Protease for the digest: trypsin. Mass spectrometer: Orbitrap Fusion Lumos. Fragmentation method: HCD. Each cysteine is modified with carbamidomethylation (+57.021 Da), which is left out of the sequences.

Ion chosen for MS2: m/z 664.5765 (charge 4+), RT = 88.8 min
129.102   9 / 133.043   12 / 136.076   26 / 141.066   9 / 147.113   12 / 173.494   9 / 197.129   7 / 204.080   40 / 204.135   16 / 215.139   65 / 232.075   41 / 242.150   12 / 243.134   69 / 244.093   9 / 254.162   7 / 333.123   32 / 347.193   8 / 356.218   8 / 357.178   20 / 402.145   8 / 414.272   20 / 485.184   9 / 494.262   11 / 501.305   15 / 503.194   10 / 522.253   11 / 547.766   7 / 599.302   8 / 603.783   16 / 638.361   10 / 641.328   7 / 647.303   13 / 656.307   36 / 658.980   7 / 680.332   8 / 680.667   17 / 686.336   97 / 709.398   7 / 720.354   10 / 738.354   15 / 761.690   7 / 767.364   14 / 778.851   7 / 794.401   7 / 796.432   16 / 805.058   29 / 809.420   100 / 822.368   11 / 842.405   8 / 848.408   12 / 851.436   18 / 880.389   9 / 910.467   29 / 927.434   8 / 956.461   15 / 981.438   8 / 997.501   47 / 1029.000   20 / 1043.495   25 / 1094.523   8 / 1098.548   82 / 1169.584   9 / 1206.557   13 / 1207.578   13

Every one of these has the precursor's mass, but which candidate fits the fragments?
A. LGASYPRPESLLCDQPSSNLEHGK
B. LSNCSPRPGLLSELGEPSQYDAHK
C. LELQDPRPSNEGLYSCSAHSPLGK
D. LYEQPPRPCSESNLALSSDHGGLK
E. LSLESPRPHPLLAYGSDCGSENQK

LELQDPRPSNEGLYSCSAHSPLGK, candidate C.

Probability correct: 0.99
What each peak is: 129.102: y1-18 | 133.043: immonium C(cam) | 136.076: immonium Y | 147.113: y1 | 204.135: y2 | 215.139: a2 | 242.150: y5-18^2 | 243.134: b2 | 244.093: QD internal | 254.162: PR internal | 356.218: b3 | 357.178: LQD internal | 414.272: y4 | 501.305: y5 | 522.253: y10^2 | 599.302: b5 | 603.783: y11^2 | 638.361: y6 | 686.336: y19^3 | 709.398: y7 | 767.364: y21^3 | 796.432: y8 | 805.058: y22^3 | 956.461: y9 | 1029.000: y19^2 | 1043.495: y10 | 1206.557: y11
Probable co-eluting peptide: CATSTPAFFAEK, 2+, precursor 665.31. Ions: 232.075: b2 | 333.123: b3 | 347.193: y3 | 494.262: y4 | 641.328: y5 | 809.420: y7 | 910.467: y8 | 997.501: y9 | 1098.548: y10 | 1169.584: y11